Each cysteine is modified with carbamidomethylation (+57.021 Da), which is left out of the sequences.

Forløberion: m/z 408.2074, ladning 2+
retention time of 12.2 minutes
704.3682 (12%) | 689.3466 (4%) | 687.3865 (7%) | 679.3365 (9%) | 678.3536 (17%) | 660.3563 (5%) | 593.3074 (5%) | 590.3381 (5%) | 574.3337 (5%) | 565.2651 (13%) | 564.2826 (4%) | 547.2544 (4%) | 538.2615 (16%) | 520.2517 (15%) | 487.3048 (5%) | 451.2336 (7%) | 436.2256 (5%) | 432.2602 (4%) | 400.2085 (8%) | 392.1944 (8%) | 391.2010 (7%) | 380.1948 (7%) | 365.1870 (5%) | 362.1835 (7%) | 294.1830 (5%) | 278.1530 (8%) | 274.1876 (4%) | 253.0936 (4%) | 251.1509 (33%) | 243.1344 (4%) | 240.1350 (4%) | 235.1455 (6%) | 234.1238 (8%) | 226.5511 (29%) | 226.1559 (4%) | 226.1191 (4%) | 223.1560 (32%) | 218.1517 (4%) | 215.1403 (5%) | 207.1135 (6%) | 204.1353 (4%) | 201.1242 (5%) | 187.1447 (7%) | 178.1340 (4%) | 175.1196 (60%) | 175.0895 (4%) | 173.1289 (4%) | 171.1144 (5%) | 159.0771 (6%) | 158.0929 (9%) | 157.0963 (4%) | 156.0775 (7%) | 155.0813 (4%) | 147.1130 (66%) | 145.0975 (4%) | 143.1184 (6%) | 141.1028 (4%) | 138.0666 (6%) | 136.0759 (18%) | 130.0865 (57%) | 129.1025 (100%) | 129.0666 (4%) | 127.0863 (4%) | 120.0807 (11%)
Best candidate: HLEASMK
Conf.: 99%
Precursor error: -0.6 ppm
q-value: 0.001
Source protein: NADP-dependent oxidoreductase domain-containing protein (FOMPIDRAFT_1124669, S8FCD8)
Residues the ladder does not order: none
Peak assignments: 129.1025 (y1-H2O), 147.1130 (y1), 130.0865 (y1-NH3), 251.1509 (b2), 223.1560 (a2), 678.3536 (y6), 538.2615 (b5), 520.2517 (b5-H2O), 565.2651 (y5), 278.1530 (y2), 451.2336 (b4), 380.1948 (b3), 362.1835 (b3-H2O), 436.2256 (y4), 365.1870 (y3), 547.2544 (y5-H2O), 226.1191 (b4++)

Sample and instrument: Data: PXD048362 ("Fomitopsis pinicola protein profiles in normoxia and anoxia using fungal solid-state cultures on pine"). Species of origin: Fomitopsis pinicola. Cleavage enzyme: trypsin. Instrument: Orbitrap Exploris 480.